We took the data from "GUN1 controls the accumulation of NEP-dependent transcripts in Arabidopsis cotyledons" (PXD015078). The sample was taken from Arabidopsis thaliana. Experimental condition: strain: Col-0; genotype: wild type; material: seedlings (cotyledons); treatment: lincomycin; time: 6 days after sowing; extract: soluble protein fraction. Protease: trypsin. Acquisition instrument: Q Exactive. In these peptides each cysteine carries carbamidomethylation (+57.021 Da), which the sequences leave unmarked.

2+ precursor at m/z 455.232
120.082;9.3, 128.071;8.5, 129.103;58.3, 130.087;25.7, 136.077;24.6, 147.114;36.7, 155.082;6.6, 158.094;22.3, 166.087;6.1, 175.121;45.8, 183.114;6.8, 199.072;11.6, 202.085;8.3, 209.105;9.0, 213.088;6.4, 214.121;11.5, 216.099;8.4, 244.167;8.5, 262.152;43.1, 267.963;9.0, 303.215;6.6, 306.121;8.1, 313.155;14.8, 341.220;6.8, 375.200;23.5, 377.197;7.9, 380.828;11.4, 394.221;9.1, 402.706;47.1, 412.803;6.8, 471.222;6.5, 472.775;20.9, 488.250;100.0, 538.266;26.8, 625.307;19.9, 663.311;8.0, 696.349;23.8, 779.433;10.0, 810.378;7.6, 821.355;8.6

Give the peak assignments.
175.121 is y1, 262.152 is y2, 488.250 is y4, 625.307 is y5, 313.155 is y5++, 696.349 is y6, 810.378 is y7, 214.121 is b2, 158.094 is y1-NH3, 471.222 is y4-NH3

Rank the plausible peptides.
VNAHPESR
Probability correct: 0.99

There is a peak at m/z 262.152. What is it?
The ion y2 gives the peak at m/z 262.152; it corresponds to the last 2 residues (SR), charge 1+.

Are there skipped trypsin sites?
Missed cleavages: none.

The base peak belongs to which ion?
m/z 488.250, ion y4, the last 4 residues (PESR), charge 1+.

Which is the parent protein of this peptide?
Acetolactate synthase small subunit 1, chloroplastic (AHASS1, Q93YZ7), residues 173 to 180; it is shared, with other genes numbering 2.